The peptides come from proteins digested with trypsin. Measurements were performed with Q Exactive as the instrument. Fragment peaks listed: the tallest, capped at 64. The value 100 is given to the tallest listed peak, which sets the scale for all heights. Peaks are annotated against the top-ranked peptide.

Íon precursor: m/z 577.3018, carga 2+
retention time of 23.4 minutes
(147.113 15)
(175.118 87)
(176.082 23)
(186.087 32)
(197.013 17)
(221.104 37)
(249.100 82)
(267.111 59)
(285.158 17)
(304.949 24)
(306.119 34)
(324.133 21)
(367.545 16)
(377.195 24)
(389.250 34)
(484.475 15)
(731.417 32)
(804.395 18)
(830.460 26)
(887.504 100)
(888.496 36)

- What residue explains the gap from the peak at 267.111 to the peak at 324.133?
  The step is 57.022; glycine (G) has residue mass 57.021 and matches it.

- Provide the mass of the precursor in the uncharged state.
  Taking the proton mass 1.00728 off the m/z and then multiplying by 2 gives 1152.589 Da.

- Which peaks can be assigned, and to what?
  - 175.118: y1 +R
- 389.250: y3 +TL
- 731.417: y6 +QVD
- 830.460: y7 +V
- 887.504: y8 +G
- 267.111: b2 +EH
- 324.133: b3 +G
- 249.100: b2-H2O
- 306.119: b3-H2O
- 285.158: internal GVQ

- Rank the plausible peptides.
  * EHGVQVDTLR, 99%

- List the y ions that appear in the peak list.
  y1, y3, y6, y7 and y8.